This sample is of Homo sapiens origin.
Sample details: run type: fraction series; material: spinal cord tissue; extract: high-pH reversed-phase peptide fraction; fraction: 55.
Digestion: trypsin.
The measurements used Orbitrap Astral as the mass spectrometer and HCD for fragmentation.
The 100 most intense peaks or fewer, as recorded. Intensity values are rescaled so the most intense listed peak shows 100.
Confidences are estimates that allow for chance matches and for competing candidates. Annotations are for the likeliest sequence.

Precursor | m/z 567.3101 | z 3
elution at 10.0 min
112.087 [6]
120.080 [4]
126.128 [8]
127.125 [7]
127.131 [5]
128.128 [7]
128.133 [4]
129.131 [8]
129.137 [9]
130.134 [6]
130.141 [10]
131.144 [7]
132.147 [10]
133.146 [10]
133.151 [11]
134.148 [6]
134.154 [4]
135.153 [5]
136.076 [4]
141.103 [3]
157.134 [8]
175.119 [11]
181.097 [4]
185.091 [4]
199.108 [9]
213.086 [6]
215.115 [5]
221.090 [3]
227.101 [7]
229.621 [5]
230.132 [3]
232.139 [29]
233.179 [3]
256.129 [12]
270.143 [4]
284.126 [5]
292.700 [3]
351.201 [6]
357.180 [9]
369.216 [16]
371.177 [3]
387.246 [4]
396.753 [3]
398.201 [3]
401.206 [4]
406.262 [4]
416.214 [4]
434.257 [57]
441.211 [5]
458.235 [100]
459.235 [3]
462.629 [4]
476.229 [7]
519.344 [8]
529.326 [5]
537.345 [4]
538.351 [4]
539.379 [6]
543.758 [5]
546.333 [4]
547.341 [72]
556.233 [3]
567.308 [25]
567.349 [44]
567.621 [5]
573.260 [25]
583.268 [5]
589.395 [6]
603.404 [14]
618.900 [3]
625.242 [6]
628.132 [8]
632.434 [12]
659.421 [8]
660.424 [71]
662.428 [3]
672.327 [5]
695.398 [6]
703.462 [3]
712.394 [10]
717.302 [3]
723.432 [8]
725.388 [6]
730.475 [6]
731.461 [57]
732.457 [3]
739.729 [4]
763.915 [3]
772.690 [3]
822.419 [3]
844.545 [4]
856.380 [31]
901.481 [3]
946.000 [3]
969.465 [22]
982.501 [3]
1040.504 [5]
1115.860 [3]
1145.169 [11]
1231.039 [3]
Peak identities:
- 175.119: y1 +R
- 232.139: y2 +G
- 181.097: y3²⁺ +E
- 458.235: y4 +P
- 229.621: y4²⁺
- 573.260: y5 +D
- 672.327: y6 +V
- 371.177: y7²⁺ +S[Dehydrated]
- 856.380: y8 +D
- 969.465: y9 +L
- 1040.504: y10 +A
- 434.257: b1 +[TMTpro]-E
- 547.341: b2 +L
- 660.424: b3 +L
- 731.461: b4 +A
- 844.545: b5 +L
- 215.115: y2-NH3
- 441.211: y4-NH3
- 556.233: y5-NH3
- 476.229: y9-H2O²⁺
- 529.326: b2-H2O
- 406.262: a1
- 519.344: a2
- 632.434: a3
- 703.462: a4
- 567.308: precursor³⁺
- 185.091: int(DP-CO)
- 199.108: int(PE-CO)
- 213.086: int(DP)
- 227.101: int(PE)
- 284.126: int(DS[Dehydrated]V)
- 112.087: immonium R-NH3
- 126.128: reporter ion
- 127.125: reporter ion
- 127.131: reporter ion
- 128.128: reporter ion
- 128.133: reporter ion
- 129.131: reporter ion
- 129.137: reporter ion
- 130.134: reporter ion
- 130.141: reporter ion
- 131.144: reporter ion
- 132.147: reporter ion
- 133.146: reporter ion
- 133.151: reporter ion
- 134.148: reporter ion
- 134.154: reporter ion
- 135.153: reporter ion
- 459.235: y4 iso1
Rank 1: [TMTpro]-ELLALDS[Dehydrated]VDPEGR
Estimated probability: 60%
Next best: [TMTpro]-ELLALD[Dehydrated]SVDPEGR 30%
From protein: BAG family molecular chaperone regulator 3 (BAG3, O95817)
Residues: 461-473
Protein's organism: Homo sapiens